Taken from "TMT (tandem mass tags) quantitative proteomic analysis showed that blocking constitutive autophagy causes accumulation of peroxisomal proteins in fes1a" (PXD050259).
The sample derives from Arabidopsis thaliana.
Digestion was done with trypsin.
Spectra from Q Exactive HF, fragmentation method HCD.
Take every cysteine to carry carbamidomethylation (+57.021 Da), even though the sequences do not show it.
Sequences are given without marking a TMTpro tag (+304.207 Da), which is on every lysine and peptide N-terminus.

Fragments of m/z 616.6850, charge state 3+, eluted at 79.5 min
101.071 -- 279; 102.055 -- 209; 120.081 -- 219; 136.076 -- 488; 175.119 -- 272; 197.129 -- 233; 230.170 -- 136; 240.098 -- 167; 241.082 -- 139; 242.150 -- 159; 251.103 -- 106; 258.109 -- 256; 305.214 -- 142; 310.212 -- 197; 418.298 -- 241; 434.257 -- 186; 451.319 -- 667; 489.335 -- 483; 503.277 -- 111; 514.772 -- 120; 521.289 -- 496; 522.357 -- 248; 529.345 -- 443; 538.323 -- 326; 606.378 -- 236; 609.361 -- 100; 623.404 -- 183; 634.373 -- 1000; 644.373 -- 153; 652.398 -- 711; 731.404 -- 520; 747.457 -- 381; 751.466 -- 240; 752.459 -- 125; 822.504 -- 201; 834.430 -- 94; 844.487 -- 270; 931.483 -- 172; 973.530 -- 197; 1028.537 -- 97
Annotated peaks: y1 +R 175.119 | y4 +LQL 529.345 | y5 +D 644.373 | y6 +S 731.404 | y7 +I 844.487 | y8 +E 973.530 | b1 +E 434.257 | b2 +S 521.289 | b3 +L 634.373 | b4 +L 747.457 | b2-H2O 503.277 | a3 606.378 | immonium Q 101.071 | immonium E 102.055 | whole tag 305.214
Sequences that fit:
* ESLLQEISDLQLR 99%
Monoisotopic mass: 1847.0325 Da | Share of listed intensity explained: 44% | Backbone bonds with an ion: 10 of 12 | Neutral mass: 1847.033 Da
Further peaks fit a co-eluting peptide: LAYVALDYEQELETAK/4 at m/z 616.84, with y1 451.319 | b2 489.335 | y2 522.357 | y3 623.404 | b3 652.398 | b4 751.466 | b5 822.504